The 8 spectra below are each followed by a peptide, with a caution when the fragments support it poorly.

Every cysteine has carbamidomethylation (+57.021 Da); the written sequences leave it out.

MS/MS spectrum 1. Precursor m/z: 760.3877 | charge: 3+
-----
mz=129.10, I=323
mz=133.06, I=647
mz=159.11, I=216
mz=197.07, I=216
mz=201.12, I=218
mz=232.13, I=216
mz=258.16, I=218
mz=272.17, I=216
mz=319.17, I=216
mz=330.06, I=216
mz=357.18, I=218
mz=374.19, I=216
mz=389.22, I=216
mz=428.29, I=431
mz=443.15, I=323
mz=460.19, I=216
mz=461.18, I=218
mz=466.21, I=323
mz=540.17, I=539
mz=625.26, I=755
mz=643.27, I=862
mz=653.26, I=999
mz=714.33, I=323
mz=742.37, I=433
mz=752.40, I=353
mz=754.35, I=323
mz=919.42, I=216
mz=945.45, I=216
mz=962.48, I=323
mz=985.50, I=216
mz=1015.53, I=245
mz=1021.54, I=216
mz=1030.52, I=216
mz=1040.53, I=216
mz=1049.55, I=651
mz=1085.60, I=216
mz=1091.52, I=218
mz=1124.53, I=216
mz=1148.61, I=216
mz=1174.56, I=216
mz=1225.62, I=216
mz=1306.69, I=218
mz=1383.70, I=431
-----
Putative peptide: KVSISTTM[+15.9949]GAGVAVDQAGLSASVN (60%); else anything else (40%)
Peak annotations:
-----
mz=129.10, I=323, ann=unknown
mz=133.06, I=647, ann=y_1
mz=159.11, I=216, ann=unknown
mz=197.07, I=216, ann=unknown
mz=201.12, I=218, ann=unknown
mz=232.13, I=216, ann=y_2
mz=258.16, I=218, ann=unknown
mz=272.17, I=216, ann=unknown
mz=319.17, I=216, ann=y_3
mz=330.06, I=216, ann=unknown
mz=357.18, I=218, ann=unknown
mz=374.19, I=216, ann=unknown
mz=389.22, I=216, ann=unknown
mz=428.29, I=431, ann=b_4
mz=443.15, I=323, ann=unknown
mz=460.19, I=216, ann=unknown
mz=461.18, I=218, ann=unknown
mz=466.21, I=323, ann=unknown
mz=540.17, I=539, ann=unknown
mz=625.26, I=755, ann=unknown
mz=643.27, I=862, ann=unknown
mz=653.26, I=999, ann=unknown
mz=714.33, I=323, ann=unknown
mz=742.37, I=433, ann=unknown
mz=752.40, I=353, ann=unknown
mz=754.35, I=323, ann=unknown
mz=919.42, I=216, ann=unknown
mz=945.45, I=216, ann=unknown
mz=962.48, I=323, ann=unknown
mz=985.50, I=216, ann=unknown
mz=1015.53, I=245, ann=b_22-18(2+)
mz=1021.54, I=216, ann=a_11
mz=1030.52, I=216, ann=unknown
mz=1040.53, I=216, ann=unknown
mz=1049.55, I=651, ann=b_11
mz=1085.60, I=216, ann=unknown
mz=1091.52, I=218, ann=unknown
mz=1124.53, I=216, ann=unknown
mz=1148.61, I=216, ann=b_12
mz=1174.56, I=216, ann=unknown
mz=1225.62, I=216, ann=unknown
mz=1306.69, I=218, ann=unknown
mz=1383.70, I=431, ann=unknown
-----

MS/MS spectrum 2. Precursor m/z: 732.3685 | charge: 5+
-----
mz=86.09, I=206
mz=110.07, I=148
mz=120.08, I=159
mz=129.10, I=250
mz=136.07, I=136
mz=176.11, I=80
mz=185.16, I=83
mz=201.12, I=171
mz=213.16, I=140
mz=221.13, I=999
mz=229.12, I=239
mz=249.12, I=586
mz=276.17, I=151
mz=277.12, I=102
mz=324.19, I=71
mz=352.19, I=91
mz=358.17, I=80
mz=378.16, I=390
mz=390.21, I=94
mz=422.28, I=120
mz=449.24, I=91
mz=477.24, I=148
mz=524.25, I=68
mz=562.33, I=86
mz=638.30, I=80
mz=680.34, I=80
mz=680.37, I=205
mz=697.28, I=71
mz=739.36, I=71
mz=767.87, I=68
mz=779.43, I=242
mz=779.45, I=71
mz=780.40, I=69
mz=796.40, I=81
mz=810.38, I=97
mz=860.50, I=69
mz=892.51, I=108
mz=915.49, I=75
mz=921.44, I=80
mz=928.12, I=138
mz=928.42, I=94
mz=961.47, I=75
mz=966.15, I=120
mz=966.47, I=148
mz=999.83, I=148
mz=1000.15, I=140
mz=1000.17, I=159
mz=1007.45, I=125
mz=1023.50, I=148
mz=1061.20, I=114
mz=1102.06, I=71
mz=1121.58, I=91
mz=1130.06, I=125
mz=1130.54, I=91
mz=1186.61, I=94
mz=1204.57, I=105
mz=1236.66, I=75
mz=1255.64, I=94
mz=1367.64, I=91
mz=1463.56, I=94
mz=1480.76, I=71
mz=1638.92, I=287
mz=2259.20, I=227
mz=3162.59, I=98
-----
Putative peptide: TFEVLATNGDTHLGGEDFDSRLINYLVEEFKK (90%)
Peak annotations:
-----
mz=86.09, I=206, ann=imm(L/I)
mz=110.07, I=148, ann=unknown
mz=120.08, I=159, ann=imm(F)
mz=129.10, I=250, ann=y_1-18
mz=136.07, I=136, ann=imm(Y)
mz=176.11, I=80, ann=unknown
mz=185.16, I=83, ann=VL-28 internal
mz=201.12, I=171, ann=unknown
mz=213.16, I=140, ann=VL internal
mz=221.13, I=999, ann=a_2
mz=229.12, I=239, ann=EV internal
mz=249.12, I=586, ann=b_2
mz=276.17, I=151, ann=y_4(2+)
mz=277.12, I=102, ann=FE internal
mz=324.19, I=71, ann=unknown
mz=352.19, I=91, ann=THL internal
mz=358.17, I=80, ann=unknown
mz=378.16, I=390, ann=b_3
mz=390.21, I=94, ann=unknown
mz=422.28, I=120, ann=y_3
mz=449.24, I=91, ann=a_4
mz=477.24, I=148, ann=b_4
mz=524.25, I=68, ann=unknown
mz=562.33, I=86, ann=unknown
mz=638.30, I=80, ann=unknown
mz=680.34, I=80, ann=unknown
mz=680.37, I=205, ann=y_5
mz=697.28, I=71, ann=unknown
mz=739.36, I=71, ann=unknown
mz=767.87, I=68, ann=unknown
mz=779.43, I=242, ann=y_6
mz=779.45, I=71, ann=unknown
mz=780.40, I=69, ann=unknown
mz=796.40, I=81, ann=unknown
mz=810.38, I=97, ann=unknown
mz=860.50, I=69, ann=unknown
mz=892.51, I=108, ann=y_7
mz=915.49, I=75, ann=unknown
mz=921.44, I=80, ann=unknown
mz=928.12, I=138, ann=y_24(3+)
mz=928.42, I=94, ann=unknown
mz=961.47, I=75, ann=unknown
mz=966.15, I=120, ann=y_25(3+)
mz=966.47, I=148, ann=unknown
mz=999.83, I=148, ann=y_26(3+)
mz=1000.15, I=140, ann=unknown
mz=1000.17, I=159, ann=unknown
mz=1007.45, I=125, ann=unknown
mz=1023.50, I=148, ann=y_27(3+)
mz=1061.20, I=114, ann=y_28(3+)
mz=1102.06, I=71, ann=unknown
mz=1121.58, I=91, ann=unknown
mz=1130.06, I=125, ann=y_19(2+)
mz=1130.54, I=91, ann=unknown
mz=1186.61, I=94, ann=y_20(2+)
mz=1204.57, I=105, ann=unknown
mz=1236.66, I=75, ann=unknown
mz=1255.64, I=94, ann=unknown
mz=1367.64, I=91, ann=unknown
mz=1463.56, I=94, ann=unknown
mz=1480.76, I=71, ann=unknown
mz=1638.92, I=287, ann=y_13
mz=2259.20, I=227, ann=unknown
mz=3162.59, I=98, ann=unknown
-----

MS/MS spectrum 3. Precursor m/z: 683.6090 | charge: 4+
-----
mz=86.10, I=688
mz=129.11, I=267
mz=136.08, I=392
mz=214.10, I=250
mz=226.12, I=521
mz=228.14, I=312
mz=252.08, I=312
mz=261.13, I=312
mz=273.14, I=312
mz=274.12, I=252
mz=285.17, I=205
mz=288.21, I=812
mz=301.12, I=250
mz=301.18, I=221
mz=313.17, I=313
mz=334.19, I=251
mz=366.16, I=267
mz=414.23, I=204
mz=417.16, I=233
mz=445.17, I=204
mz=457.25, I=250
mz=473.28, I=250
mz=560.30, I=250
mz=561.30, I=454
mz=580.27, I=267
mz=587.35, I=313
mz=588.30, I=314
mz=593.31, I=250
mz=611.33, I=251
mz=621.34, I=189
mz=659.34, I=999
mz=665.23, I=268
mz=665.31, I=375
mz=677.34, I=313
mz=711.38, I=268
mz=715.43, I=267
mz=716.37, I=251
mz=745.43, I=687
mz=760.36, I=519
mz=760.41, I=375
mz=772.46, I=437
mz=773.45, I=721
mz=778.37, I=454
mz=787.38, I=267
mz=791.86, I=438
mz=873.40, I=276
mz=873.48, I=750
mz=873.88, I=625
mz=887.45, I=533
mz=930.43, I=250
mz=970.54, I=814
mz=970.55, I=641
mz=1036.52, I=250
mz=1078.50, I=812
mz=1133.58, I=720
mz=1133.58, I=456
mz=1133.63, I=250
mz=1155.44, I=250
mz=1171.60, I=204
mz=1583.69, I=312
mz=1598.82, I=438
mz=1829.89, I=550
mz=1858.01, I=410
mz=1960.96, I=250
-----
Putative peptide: AKIELSSAQQTDVNLPYITADATGPK (90%)
Peak annotations:
-----
mz=86.10, I=688, ann=imm(L/I)
mz=129.11, I=267, ann=unknown
mz=136.08, I=392, ann=imm(Y)
mz=214.10, I=250, ann=unknown
mz=226.12, I=521, ann=unknown
mz=228.14, I=312, ann=unknown
mz=252.08, I=312, ann=unknown
mz=261.13, I=312, ann=unknown
mz=273.14, I=312, ann=unknown
mz=274.12, I=252, ann=unknown
mz=285.17, I=205, ann=unknown
mz=288.21, I=812, ann=unknown
mz=301.12, I=250, ann=unknown
mz=301.18, I=221, ann=y_3
mz=313.17, I=313, ann=unknown
mz=334.19, I=251, ann=unknown
mz=366.16, I=267, ann=unknown
mz=414.23, I=204, ann=unknown
mz=417.16, I=233, ann=unknown
mz=445.17, I=204, ann=unknown
mz=457.25, I=250, ann=unknown
mz=473.28, I=250, ann=y_5
mz=560.30, I=250, ann=unknown
mz=561.30, I=454, ann=unknown
mz=580.27, I=267, ann=unknown
mz=587.35, I=313, ann=unknown
mz=588.30, I=314, ann=y_6
mz=593.31, I=250, ann=unknown
mz=611.33, I=251, ann=unknown
mz=621.34, I=189, ann=unknown
mz=659.34, I=999, ann=y_7
mz=665.23, I=268, ann=unknown
mz=665.31, I=375, ann=unknown
mz=677.34, I=313, ann=unknown
mz=711.38, I=268, ann=unknown
mz=715.43, I=267, ann=unknown
mz=716.37, I=251, ann=unknown
mz=745.43, I=687, ann=unknown
mz=760.36, I=519, ann=unknown
mz=760.41, I=375, ann=unknown
mz=772.46, I=437, ann=unknown
mz=773.45, I=721, ann=unknown
mz=778.37, I=454, ann=unknown
mz=787.38, I=267, ann=unknown
mz=791.86, I=438, ann=unknown
mz=873.40, I=276, ann=unknown
mz=873.48, I=750, ann=y_9
mz=873.88, I=625, ann=unknown
mz=887.45, I=533, ann=y_25(3+)
mz=930.43, I=250, ann=unknown
mz=970.54, I=814, ann=unknown
mz=970.55, I=641, ann=unknown
mz=1036.52, I=250, ann=y_10
mz=1078.50, I=812, ann=unknown
mz=1133.58, I=720, ann=unknown
mz=1133.58, I=456, ann=y_11
mz=1133.63, I=250, ann=unknown
mz=1155.44, I=250, ann=unknown
mz=1171.60, I=204, ann=unknown
mz=1583.69, I=312, ann=unknown
mz=1598.82, I=438, ann=b_15
mz=1829.89, I=550, ann=unknown
mz=1858.01, I=410, ann=unknown
mz=1960.96, I=250, ann=unknown
-----

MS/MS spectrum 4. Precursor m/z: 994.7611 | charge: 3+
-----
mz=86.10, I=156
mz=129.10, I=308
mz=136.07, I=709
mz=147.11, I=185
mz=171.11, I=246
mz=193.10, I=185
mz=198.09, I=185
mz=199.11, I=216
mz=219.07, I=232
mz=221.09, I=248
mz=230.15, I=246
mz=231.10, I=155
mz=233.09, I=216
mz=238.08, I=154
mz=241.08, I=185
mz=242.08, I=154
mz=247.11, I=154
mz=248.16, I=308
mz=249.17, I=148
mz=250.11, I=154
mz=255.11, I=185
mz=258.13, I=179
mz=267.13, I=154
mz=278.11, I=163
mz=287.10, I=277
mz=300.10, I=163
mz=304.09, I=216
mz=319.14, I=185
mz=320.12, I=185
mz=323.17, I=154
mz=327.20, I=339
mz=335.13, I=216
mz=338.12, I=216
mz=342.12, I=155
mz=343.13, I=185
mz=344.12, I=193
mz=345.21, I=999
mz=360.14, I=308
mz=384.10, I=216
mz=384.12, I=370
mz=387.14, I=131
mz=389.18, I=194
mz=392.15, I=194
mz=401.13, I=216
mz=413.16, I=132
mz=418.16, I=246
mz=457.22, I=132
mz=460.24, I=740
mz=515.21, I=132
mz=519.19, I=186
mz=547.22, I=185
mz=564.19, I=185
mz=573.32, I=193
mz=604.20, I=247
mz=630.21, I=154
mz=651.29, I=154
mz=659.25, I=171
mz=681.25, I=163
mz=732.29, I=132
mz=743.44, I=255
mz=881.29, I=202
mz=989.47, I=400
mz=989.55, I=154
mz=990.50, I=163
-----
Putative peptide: GGDGNYGYNAATEEYGNM[+15.9949]IDMGILDPTK (85%); else anything else (15%)
Peak annotations:
-----
mz=86.10, I=156, ann=imm(L/I)
mz=129.10, I=308, ann=unknown
mz=136.07, I=709, ann=imm(Y)
mz=147.11, I=185, ann=y_1
mz=171.11, I=246, ann=unknown
mz=193.10, I=185, ann=unknown
mz=198.09, I=185, ann=unknown
mz=199.11, I=216, ann=unknown
mz=219.07, I=232, ann=unknown
mz=221.09, I=248, ann=unknown
mz=230.15, I=246, ann=y_2-18
mz=231.10, I=155, ann=unknown
mz=233.09, I=216, ann=unknown
mz=238.08, I=154, ann=unknown
mz=241.08, I=185, ann=unknown
mz=242.08, I=154, ann=unknown
mz=247.11, I=154, ann=unknown
mz=248.16, I=308, ann=y_2
mz=249.17, I=148, ann=unknown
mz=250.11, I=154, ann=unknown
mz=255.11, I=185, ann=unknown
mz=258.13, I=179, ann=unknown
mz=267.13, I=154, ann=unknown
mz=278.11, I=163, ann=unknown
mz=287.10, I=277, ann=b_4
mz=300.10, I=163, ann=unknown
mz=304.09, I=216, ann=DMG internal
mz=319.14, I=185, ann=unknown
mz=320.12, I=185, ann=unknown
mz=323.17, I=154, ann=unknown
mz=327.20, I=339, ann=y_3-18
mz=335.13, I=216, ann=GNY internal
mz=338.12, I=216, ann=unknown
mz=342.12, I=155, ann=unknown
mz=343.13, I=185, ann=unknown
mz=344.12, I=193, ann=unknown
mz=345.21, I=999, ann=y_3
mz=360.14, I=308, ann=TEE internal
mz=384.10, I=216, ann=unknown
mz=384.12, I=370, ann=unknown
mz=387.14, I=131, ann=unknown
mz=389.18, I=194, ann=unknown
mz=392.15, I=194, ann=GNYG internal
mz=401.13, I=216, ann=b_5
mz=413.16, I=132, ann=unknown
mz=418.16, I=246, ann=unknown
mz=457.22, I=132, ann=unknown
mz=460.24, I=740, ann=y_4
mz=515.21, I=132, ann=unknown
mz=519.19, I=186, ann=unknown
mz=547.22, I=185, ann=unknown
mz=564.19, I=185, ann=b_6
mz=573.32, I=193, ann=y_5
mz=604.20, I=247, ann=b_7-17
mz=630.21, I=154, ann=unknown
mz=651.29, I=154, ann=unknown
mz=659.25, I=171, ann=unknown
mz=681.25, I=163, ann=unknown
mz=732.29, I=132, ann=unknown
mz=743.44, I=255, ann=y_7
mz=881.29, I=202, ann=b_9-17
mz=989.47, I=400, ann=y_9
mz=989.55, I=154, ann=unknown
mz=990.50, I=163, ann=unknown
-----

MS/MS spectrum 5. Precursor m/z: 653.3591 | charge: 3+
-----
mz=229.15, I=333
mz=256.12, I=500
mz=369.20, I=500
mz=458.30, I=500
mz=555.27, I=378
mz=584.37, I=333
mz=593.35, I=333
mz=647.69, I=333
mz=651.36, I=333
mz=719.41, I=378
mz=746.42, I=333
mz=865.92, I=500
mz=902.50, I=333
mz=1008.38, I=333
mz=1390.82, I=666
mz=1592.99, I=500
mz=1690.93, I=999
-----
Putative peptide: GPLTTPVGGGIRS[+79.9663]LNVALR (30%); else GPLTT[+79.9663]PVGGGIRSLNVALR (25%); else GPLT[+79.9663]TPVGGGIRSLNVALR (5%); else anything else (40%)
Peak annotations (top candidate):
-----
mz=229.15, I=333, ann=unknown
mz=256.12, I=500, ann=unknown
mz=369.20, I=500, ann=unknown
mz=458.30, I=500, ann=y_4
mz=555.27, I=378, ann=unknown
mz=584.37, I=333, ann=unknown
mz=593.35, I=333, ann=unknown
mz=647.69, I=333, ann=p-17(3+)
mz=651.36, I=333, ann=unknown
mz=719.41, I=378, ann=unknown
mz=746.42, I=333, ann=unknown
mz=865.92, I=500, ann=unknown
mz=902.50, I=333, ann=y_17(2+)
mz=1008.38, I=333, ann=unknown
mz=1390.82, I=666, ann=y_14-98
mz=1592.99, I=500, ann=unknown
mz=1690.93, I=999, ann=y_16
-----

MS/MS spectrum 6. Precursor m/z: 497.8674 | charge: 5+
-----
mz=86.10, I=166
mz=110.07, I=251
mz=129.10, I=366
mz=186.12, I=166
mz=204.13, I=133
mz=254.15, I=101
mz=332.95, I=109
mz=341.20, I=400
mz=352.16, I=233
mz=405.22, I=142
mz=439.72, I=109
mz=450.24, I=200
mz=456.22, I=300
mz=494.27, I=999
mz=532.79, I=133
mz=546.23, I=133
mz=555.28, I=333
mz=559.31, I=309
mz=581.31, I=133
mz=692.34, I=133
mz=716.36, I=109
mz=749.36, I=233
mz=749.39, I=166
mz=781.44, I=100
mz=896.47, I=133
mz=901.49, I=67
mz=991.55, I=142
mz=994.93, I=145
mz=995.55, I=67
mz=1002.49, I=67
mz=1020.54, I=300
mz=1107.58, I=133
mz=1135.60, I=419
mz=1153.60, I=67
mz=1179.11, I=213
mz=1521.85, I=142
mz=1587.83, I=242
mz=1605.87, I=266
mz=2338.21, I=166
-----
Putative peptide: EKFERTKPHVNVGTIGHVDHGK (90%)
Peak annotations:
-----
mz=86.10, I=166, ann=imm(L/I)
mz=110.07, I=251, ann=imm(H)
mz=129.10, I=366, ann=y_1-18
mz=186.12, I=166, ann=unknown
mz=204.13, I=133, ann=y_2
mz=254.15, I=101, ann=unknown
mz=332.95, I=109, ann=unknown
mz=341.20, I=400, ann=y_3
mz=352.16, I=233, ann=HVD internal
mz=405.22, I=142, ann=unknown
mz=439.72, I=109, ann=unknown
mz=450.24, I=200, ann=HVNV internal
mz=456.22, I=300, ann=y_4
mz=494.27, I=999, ann=p-18(5+)
mz=532.79, I=133, ann=unknown
mz=546.23, I=133, ann=unknown
mz=555.28, I=333, ann=y_5
mz=559.31, I=309, ann=unknown
mz=581.31, I=133, ann=unknown
mz=692.34, I=133, ann=y_6
mz=716.36, I=109, ann=unknown
mz=749.36, I=233, ann=y_7
mz=749.39, I=166, ann=unknown
mz=781.44, I=100, ann=unknown
mz=896.47, I=133, ann=unknown
mz=901.49, I=67, ann=b_7-18
mz=991.55, I=142, ann=unknown
mz=994.93, I=145, ann=unknown
mz=995.55, I=67, ann=unknown
mz=1002.49, I=67, ann=y_10-18
mz=1020.54, I=300, ann=y_10
mz=1107.58, I=133, ann=unknown
mz=1135.60, I=419, ann=b_9-18
mz=1153.60, I=67, ann=b_9
mz=1179.11, I=213, ann=unknown
mz=1521.85, I=142, ann=unknown
mz=1587.83, I=242, ann=unknown
mz=1605.87, I=266, ann=b_14-18
mz=2338.21, I=166, ann=y_21-18
-----

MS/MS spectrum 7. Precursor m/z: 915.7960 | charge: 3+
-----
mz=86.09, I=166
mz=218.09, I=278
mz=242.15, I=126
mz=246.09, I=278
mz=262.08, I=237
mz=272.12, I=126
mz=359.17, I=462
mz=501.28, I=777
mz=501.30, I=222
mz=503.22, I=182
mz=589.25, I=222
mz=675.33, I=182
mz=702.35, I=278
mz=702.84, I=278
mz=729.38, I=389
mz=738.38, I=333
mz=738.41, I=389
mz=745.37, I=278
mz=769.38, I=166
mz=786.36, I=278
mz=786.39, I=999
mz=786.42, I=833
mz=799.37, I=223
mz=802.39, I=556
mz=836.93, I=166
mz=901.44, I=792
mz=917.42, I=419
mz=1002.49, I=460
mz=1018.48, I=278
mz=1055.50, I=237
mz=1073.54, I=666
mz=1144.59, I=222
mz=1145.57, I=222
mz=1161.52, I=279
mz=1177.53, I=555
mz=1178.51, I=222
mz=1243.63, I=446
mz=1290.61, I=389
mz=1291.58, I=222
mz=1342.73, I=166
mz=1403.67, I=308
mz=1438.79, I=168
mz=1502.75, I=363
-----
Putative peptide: NMITGAAQM[+15.9949]DGAILVVAATDGPMPQTR (75%); else NM[+15.9949]ITGAAQMDGAILVVAATDGPMPQTR (15%)
Peak annotations (top candidate):
-----
mz=86.09, I=166, ann=imm(L/I)
mz=218.09, I=278, ann=unknown
mz=242.15, I=126, ann=unknown
mz=246.09, I=278, ann=b_2
mz=262.08, I=237, ann=unknown
mz=272.12, I=126, ann=unknown
mz=359.17, I=462, ann=b_3
mz=501.28, I=777, ann=y_4
mz=501.30, I=222, ann=unknown
mz=503.22, I=182, ann=unknown
mz=589.25, I=222, ann=unknown
mz=675.33, I=182, ann=unknown
mz=702.35, I=278, ann=unknown
mz=702.84, I=278, ann=unknown
mz=729.38, I=389, ann=y_6
mz=738.38, I=333, ann=unknown
mz=738.41, I=389, ann=unknown
mz=745.37, I=278, ann=unknown
mz=769.38, I=166, ann=b_8-18
mz=786.36, I=278, ann=unknown
mz=786.39, I=999, ann=y_7
mz=786.42, I=833, ann=unknown
mz=799.37, I=223, ann=unknown
mz=802.39, I=556, ann=unknown
mz=836.93, I=166, ann=unknown
mz=901.44, I=792, ann=y_8
mz=917.42, I=419, ann=unknown
mz=1002.49, I=460, ann=unknown
mz=1018.48, I=278, ann=unknown
mz=1055.50, I=237, ann=y_10-18
mz=1073.54, I=666, ann=unknown
mz=1144.59, I=222, ann=unknown
mz=1145.57, I=222, ann=unknown
mz=1161.52, I=279, ann=unknown
mz=1177.53, I=555, ann=unknown
mz=1178.51, I=222, ann=unknown
mz=1243.63, I=446, ann=y_12
mz=1290.61, I=389, ann=unknown
mz=1291.58, I=222, ann=unknown
mz=1342.73, I=166, ann=unknown
mz=1403.67, I=308, ann=b_14
mz=1438.79, I=168, ann=unknown
mz=1502.75, I=363, ann=b_15
-----

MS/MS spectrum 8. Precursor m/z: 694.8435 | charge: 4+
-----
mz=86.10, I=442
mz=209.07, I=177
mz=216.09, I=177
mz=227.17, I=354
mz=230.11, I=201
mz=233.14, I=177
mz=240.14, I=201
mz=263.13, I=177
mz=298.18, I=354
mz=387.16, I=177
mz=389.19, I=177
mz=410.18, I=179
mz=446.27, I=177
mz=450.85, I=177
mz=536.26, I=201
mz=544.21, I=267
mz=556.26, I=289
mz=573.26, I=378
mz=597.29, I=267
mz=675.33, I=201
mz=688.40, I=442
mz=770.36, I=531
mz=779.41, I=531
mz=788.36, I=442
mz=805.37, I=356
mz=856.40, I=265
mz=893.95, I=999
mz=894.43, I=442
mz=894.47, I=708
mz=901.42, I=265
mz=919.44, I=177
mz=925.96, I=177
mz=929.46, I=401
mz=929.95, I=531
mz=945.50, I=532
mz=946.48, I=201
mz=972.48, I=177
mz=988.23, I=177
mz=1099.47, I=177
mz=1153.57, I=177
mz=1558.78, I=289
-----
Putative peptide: GGTPYGATTIAGGDGSRQPSQEELSIAR (60%); else anything else (40%)
Peak annotations:
-----
mz=86.10, I=442, ann=imm(L/I)
mz=209.07, I=177, ann=unknown
mz=216.09, I=177, ann=unknown
mz=227.17, I=354, ann=unknown
mz=230.11, I=201, ann=GAT internal
mz=233.14, I=177, ann=unknown
mz=240.14, I=201, ann=unknown
mz=263.13, I=177, ann=unknown
mz=298.18, I=354, ann=unknown
mz=387.16, I=177, ann=QEE internal
mz=389.19, I=177, ann=unknown
mz=410.18, I=179, ann=unknown
mz=446.27, I=177, ann=y_4
mz=450.85, I=177, ann=unknown
mz=536.26, I=201, ann=unknown
mz=544.21, I=267, ann=unknown
mz=556.26, I=289, ann=unknown
mz=573.26, I=378, ann=unknown
mz=597.29, I=267, ann=unknown
mz=675.33, I=201, ann=unknown
mz=688.40, I=442, ann=y_6
mz=770.36, I=531, ann=unknown
mz=779.41, I=531, ann=y_14(2+)
mz=788.36, I=442, ann=b_9-18
mz=805.37, I=356, ann=unknown
mz=856.40, I=265, ann=unknown
mz=893.95, I=999, ann=y_17(2+)
mz=894.43, I=442, ann=unknown
mz=894.47, I=708, ann=unknown
mz=901.42, I=265, ann=unknown
mz=919.44, I=177, ann=b_10
mz=925.96, I=177, ann=unknown
mz=929.46, I=401, ann=y_18(2+)
mz=929.95, I=531, ann=unknown
mz=945.50, I=532, ann=y_8
mz=946.48, I=201, ann=unknown
mz=972.48, I=177, ann=b_11-18
mz=988.23, I=177, ann=unknown
mz=1099.47, I=177, ann=unknown
mz=1153.57, I=177, ann=unknown
mz=1558.78, I=289, ann=unknown
-----

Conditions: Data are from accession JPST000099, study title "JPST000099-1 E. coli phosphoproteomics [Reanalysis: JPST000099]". The origin of the sample is Escherichia coli. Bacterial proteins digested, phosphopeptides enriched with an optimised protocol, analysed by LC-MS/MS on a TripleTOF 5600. Enzyme: trypsin. Which instrument? TripleTOF 5600.